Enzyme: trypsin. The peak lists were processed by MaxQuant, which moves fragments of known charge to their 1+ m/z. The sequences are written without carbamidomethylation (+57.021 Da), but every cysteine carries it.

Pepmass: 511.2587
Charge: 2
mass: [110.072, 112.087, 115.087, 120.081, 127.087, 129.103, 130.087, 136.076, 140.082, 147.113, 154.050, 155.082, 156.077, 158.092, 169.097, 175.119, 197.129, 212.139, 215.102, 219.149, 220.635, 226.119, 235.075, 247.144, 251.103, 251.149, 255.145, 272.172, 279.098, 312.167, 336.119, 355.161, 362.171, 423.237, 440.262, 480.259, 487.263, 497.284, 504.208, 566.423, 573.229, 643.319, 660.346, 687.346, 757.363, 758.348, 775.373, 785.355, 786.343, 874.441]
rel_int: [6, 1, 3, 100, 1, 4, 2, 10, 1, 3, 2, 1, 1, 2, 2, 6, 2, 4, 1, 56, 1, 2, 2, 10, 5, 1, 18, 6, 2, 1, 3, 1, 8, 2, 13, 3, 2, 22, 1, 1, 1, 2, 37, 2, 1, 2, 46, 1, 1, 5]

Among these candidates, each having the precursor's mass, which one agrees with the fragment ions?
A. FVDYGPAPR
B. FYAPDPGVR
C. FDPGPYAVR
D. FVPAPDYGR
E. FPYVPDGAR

A
Matched ions (b and y): 10 for A, 2 for B, 2 for C, 4 for D and 2 for E.

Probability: 0.99
Matched peaks:
| m/z | ion |
|---|---|
| 120.081 | immonium F |
| 219.149 | a2 |
| 775.373 | y7 |
| 660.346 | y6 |
| 497.284 | y5 |
| 255.145 | y2-17 |
| 440.262 | y4 |
| 247.144 | b2 |
| 136.076 | immonium Y |
| 362.171 | b3 |
| 175.119 | y1 |
| 272.172 | y2 |
| 251.103 | int(DY-28) |
| 874.441 | y8 |
| 480.259 | y5-17 |
| 336.119 | int(DYG) |
| 758.348 | y7-17 |
| 279.098 | int(DY) |
| 158.092 | y1-17 |
| 226.119 | int(GPA) |
| 643.319 | y6-17 |
| 169.097 | int(PA) |
| 423.237 | y4-17 |
| 155.082 | int(GP) |
| 220.635 | y4^2 |
| 215.102 | int(VD) |
| 112.087 | immonium R-17 |
| 757.363 | y7-18 |
| 127.087 | int(GP-28) |